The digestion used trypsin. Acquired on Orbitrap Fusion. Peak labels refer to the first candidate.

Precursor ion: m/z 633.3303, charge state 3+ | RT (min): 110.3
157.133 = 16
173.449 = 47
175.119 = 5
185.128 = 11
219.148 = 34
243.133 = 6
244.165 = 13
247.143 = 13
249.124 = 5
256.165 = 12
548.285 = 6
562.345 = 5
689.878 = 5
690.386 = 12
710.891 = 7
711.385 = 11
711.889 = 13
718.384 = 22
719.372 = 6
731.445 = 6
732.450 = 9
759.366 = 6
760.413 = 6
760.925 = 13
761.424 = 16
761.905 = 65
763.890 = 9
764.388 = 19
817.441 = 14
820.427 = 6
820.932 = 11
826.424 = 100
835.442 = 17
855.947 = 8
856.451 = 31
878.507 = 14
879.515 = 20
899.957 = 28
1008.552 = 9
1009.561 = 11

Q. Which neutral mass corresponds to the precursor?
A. The neutral mass is 1896.969 Da, from (m/z − 1.00728) × 3.

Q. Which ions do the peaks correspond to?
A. 175.12 [y1 +R], 548.29 [y9(2+)], 689.88 [y12(2+) +LGI], 718.38 [y13(2+) +G], 761.91 [y14(2+) +S], 826.42 [y15(2+) +E], 899.96 [y16(2+) +F], 247.14 [b2 +VF], 711.39 [b13(2+)], 219.15 [a2], 711.89 [b13(2+) iso1]

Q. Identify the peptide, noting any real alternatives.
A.
1. VFESGLGISLFRDNSTR, confident

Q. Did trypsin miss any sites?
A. 1, on the C-terminal side of R12.

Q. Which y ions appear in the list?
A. y1, y9, y12, y13, y14, y15 and y16.

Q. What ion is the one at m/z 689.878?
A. The identity of the m/z 689.878 peak is y12(2+): the last 12 residues (LGISLFRDNSTR), charge 2+.

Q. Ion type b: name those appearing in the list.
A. b2 and b13.